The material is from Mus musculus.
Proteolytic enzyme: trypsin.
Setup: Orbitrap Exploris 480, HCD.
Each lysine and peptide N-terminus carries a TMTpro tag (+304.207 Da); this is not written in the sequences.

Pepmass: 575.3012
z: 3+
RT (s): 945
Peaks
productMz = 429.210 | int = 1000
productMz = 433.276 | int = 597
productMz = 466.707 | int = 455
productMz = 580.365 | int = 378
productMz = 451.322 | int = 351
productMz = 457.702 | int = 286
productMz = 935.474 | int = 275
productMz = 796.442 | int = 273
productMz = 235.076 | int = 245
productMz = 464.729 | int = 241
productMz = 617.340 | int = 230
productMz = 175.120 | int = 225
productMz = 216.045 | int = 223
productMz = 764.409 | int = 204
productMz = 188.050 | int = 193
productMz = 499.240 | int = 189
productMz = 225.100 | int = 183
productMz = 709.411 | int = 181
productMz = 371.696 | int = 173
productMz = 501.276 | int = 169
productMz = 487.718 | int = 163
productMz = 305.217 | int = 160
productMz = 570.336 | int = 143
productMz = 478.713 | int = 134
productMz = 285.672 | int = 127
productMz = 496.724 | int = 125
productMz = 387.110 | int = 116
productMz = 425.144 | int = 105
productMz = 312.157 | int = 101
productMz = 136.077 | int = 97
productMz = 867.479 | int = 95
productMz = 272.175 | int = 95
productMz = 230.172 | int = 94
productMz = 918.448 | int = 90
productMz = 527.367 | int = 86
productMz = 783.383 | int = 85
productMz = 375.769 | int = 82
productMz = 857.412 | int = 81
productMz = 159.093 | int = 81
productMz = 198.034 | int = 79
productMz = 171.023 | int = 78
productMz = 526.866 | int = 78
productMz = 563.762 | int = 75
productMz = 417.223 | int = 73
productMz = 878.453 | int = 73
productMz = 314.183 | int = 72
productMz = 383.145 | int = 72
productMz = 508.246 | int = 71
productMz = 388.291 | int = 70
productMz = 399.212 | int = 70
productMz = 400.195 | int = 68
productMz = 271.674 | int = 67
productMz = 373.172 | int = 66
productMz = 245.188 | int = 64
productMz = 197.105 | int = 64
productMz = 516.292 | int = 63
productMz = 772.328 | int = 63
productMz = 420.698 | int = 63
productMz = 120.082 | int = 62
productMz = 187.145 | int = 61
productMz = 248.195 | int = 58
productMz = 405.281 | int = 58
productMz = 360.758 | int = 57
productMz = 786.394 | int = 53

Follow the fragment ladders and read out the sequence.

In neutral form, the 3+ precursor at m/z 575.3012 has a mass of 1722.882 Da.

y fragments, read from the C-terminus, starting with one water and one proton (19.018):
y1 451.322: +432.304 = K(+304.21)
y2 580.365: +129.043 = E
y3 709.411: +129.046 = E
y4 796.442: +87.031 = S
y5 867.479: +71.037 = A
Remainder from the last y ion to MH+: 856.41 = unidentified residues

Take a proton (1.007) as the start and read the b series from the N-terminus:
b1 433.276: +432.269 = Q with the terminal +304.21
b2 570.336: +137.060 = H
b? 857.412: +287.076 = unidentified residues

Putting the steps together: QH[287.076 Da]ASEEK. This is not a full sequence.

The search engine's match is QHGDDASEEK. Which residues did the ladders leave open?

Gap 287.076 -> GDD (287.075)
Total: 1722.867 Da calculated, 1722.882 Da from the precursor.

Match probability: 99%
What each peak is:
* 285.672 = b2^2
* 305.217 = tag ion
* 314.183 = b3^2
* 371.696 = b4^2
* 405.281 = a1
* 420.698 = b5-NH3^2
* 425.144 = int. HGDD
* 429.210 = b5^2
* 433.276 = b1
* 451.322 = y1
* 464.729 = b6^2
* 499.240 = b7-H2O^2
* 508.246 = b7^2
* 563.762 = b8-H2O^2
* 570.336 = b2
* 580.365 = y2
* 709.411 = y3
* 796.442 = y4
* 857.412 = b5
* 867.479 = y5